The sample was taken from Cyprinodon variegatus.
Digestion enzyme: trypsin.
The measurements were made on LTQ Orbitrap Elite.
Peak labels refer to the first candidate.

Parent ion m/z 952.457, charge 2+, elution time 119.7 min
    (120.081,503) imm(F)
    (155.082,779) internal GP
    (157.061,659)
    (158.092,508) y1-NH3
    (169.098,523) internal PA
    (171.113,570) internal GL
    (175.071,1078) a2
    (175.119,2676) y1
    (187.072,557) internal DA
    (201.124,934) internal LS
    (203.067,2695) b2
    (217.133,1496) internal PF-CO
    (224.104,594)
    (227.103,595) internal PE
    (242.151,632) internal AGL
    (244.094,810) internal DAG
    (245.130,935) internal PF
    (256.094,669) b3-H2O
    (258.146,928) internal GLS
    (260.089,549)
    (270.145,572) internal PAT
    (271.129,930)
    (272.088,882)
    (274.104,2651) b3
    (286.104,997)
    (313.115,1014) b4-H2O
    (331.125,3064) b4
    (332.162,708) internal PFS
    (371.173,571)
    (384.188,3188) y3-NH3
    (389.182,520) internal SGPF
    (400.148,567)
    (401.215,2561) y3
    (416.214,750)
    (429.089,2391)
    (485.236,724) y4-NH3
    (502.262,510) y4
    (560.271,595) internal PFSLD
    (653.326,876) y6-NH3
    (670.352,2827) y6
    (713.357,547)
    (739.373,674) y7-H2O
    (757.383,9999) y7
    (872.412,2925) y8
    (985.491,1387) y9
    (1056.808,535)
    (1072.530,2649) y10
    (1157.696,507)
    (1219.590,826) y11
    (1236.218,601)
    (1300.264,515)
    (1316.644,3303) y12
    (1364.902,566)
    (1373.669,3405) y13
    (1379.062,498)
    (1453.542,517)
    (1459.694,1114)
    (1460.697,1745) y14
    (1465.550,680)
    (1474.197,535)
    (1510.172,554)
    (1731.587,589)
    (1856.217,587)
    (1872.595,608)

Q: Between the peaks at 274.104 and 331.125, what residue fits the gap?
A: That is a gap of 57.021, so it matches glycine (G) (residue mass 57.021).

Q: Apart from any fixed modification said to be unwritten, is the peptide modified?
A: No modifications to list.

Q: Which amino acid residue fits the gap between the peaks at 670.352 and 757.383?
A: Measured gap 87.031 versus residue mass 87.032: a match to serine (S).

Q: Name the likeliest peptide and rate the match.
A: SDAGLSGPFSLDSPATPER
Reliability: 99%
Close rivals: none found

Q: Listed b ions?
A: b2, b3 and b4.

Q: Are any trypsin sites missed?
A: Zero missed sites.

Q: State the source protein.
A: Aldehyde oxidase 6 (A0A3Q2DJQ9), residues 1286 to 1304; it is shared, with other genes numbering 2.